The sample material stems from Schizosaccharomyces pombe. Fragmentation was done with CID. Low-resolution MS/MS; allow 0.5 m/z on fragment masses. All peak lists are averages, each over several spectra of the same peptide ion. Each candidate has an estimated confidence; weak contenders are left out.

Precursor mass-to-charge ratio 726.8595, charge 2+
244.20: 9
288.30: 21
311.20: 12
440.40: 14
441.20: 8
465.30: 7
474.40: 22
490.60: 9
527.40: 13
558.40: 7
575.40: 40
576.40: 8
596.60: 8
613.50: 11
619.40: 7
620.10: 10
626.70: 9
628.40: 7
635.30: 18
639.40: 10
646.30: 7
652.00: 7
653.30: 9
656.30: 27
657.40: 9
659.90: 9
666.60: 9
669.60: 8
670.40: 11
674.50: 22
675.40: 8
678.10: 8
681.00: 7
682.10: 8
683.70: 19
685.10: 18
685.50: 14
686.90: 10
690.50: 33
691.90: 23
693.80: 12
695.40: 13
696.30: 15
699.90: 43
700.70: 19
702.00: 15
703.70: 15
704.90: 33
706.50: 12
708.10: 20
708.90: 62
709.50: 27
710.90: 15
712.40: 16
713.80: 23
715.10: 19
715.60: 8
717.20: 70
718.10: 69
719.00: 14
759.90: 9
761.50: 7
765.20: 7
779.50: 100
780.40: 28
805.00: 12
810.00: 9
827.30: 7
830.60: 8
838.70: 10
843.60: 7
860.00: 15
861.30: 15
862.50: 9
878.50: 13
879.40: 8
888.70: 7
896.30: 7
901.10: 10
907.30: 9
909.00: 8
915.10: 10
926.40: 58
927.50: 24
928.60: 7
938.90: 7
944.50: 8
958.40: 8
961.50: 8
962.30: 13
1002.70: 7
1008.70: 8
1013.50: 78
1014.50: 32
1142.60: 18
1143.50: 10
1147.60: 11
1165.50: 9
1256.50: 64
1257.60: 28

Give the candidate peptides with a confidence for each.
PVNESFGFTGELR
Confidence in the match: 99%
Other contenders: -

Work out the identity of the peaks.
288.30 -> y2, 311.20 -> b3, 440.40 -> b4, 474.40 -> y4, 527.40 -> b5, 558.40 -> y5-NH3, 575.40 -> y5, 576.40 -> y5 iso1, 646.30 -> a6, 656.30 -> b6-H2O, 669.60 -> y12-H2O++, 674.50 -> b6, 675.40 -> b6 iso1, 761.50 -> y7-H2O, 779.50 -> y7, 780.40 -> y7 iso1, 878.50 -> b8, 879.40 -> b8 iso1, 926.40 -> y8, 927.50 -> y8 iso1, 961.50 -> b9-H2O, 1013.50 -> y9, 1014.50 -> y9 iso1, 1142.60 -> y10, 1143.50 -> y10 iso1, 1147.60 -> b11-H2O, 1165.50 -> b11, 1256.50 -> y11, 1257.60 -> y11 iso1